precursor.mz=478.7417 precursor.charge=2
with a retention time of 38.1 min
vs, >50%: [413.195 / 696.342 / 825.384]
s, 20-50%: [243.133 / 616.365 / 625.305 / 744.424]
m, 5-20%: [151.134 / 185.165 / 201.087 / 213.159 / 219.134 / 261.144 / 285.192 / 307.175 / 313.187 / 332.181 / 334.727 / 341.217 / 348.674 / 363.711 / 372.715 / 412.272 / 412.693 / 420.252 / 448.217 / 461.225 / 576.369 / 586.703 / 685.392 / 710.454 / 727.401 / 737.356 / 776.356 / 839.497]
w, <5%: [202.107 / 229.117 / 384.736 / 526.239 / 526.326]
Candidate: [Gln->pyro-Glu]-QRSGNVAEL
Match confidence: confident
Molecular formula: C39H65N13O15
Precursor error: -3.6 ppm
Source protein: Nuclear autoantigenic sperm protein (NASP, P49321)
Marked peaks:
201.09 internal AE
243.13 y2-H2O
261.14 y2
332.18 y3
348.67 b7++
413.20 b8++
526.24 b5
625.31 b6
696.34 b7
825.38 b8
Likely also present: VLQGKLAEV (2+), giving b2 213.16, b3 341.22, y6 616.37, b7 710.45, y7 744.42, b8 839.50

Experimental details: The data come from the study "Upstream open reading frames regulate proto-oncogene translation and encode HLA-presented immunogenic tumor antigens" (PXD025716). Taxon: Homo sapiens. Sample details: material: CD34-enriched hematopoietic progenitor cells from mobilized blood; clinical group: benign (no hematological malignancy); extract: HLA class I peptides (W6/32 immunoaffinity); method: nano-LC-MS/MS, Orbitrap Fusion Lumos, CID, positive. The peptides under study were measured in the absence of a protease digestion step. Fragmentation method: CID.